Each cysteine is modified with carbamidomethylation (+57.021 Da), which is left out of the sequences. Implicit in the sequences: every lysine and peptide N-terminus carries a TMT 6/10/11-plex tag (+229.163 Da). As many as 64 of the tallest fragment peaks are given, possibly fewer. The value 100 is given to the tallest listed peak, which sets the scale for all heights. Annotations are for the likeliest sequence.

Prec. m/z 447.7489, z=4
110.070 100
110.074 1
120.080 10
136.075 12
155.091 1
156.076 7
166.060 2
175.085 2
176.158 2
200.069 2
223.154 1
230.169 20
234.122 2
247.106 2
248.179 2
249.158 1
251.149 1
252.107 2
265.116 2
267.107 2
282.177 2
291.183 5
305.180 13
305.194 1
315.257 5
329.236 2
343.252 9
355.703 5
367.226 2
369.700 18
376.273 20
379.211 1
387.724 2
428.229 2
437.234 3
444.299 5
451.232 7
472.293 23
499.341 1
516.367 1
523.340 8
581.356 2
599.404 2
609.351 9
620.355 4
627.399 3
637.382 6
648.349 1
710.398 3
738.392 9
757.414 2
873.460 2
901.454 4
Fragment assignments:
376.27  y1
523.34  y2
637.38  y3
387.72  y4++
343.25  b1
472.29  b2
609.35  b3
305.18  b3++
738.39  b4
369.70  b4++
901.45  b5
451.23  b5++
620.36  y3-NH3
757.41  y4-NH3
379.21  y4-NH3++
315.26  a1
444.30  a2
581.36  a3
710.40  a4
873.46  a5
223.15  internal-IH-CO
251.15  internal-IH
252.11  internal-HN
267.11  internal-EH
110.07  imm. H
120.08  imm. F
136.08  imm. Y
230.17  tag ion
Peptide matches: {"LEHEYIHNFK": 0.99}
Mods: only the fixed ones | Calculated monoisotopic mass: 1786.9772 Da | Precursor mass error: -6.0 ppm | Cleavages seen: 9 of 9 | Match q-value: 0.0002 | Measured neutral mass: 1786.966 Da

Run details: Cleaved with trypsin. Fragmentation used: HCD.